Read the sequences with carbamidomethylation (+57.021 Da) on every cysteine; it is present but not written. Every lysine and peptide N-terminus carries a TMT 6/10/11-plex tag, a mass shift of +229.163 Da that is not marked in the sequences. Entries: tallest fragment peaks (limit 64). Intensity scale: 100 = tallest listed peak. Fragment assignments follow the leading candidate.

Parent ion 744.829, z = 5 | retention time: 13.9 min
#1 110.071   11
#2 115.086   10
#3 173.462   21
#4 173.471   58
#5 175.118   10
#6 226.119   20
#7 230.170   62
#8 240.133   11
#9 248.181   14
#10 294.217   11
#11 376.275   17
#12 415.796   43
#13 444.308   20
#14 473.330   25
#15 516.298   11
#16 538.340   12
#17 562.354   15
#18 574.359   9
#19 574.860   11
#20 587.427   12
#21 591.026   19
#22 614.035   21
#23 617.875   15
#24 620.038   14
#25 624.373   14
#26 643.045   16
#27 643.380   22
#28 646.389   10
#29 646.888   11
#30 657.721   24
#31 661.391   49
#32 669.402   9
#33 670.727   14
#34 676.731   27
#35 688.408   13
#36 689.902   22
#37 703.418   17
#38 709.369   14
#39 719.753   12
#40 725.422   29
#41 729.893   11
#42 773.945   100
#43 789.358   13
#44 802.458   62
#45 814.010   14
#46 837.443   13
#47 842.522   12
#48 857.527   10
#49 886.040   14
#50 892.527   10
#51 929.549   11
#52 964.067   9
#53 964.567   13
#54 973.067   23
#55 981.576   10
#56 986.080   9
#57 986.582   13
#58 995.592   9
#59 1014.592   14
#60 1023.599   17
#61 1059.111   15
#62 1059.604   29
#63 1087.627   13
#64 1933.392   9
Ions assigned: nothing assigned
Sequence: unknown
Observed mass: 3719.109 Da

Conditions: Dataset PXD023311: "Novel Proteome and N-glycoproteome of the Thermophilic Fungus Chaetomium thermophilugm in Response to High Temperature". Taxonomy: Thermochaetoides thermophila. Proteolysis: trypsin. Data were collected with HCD fragmentation on Q Exactive Plus.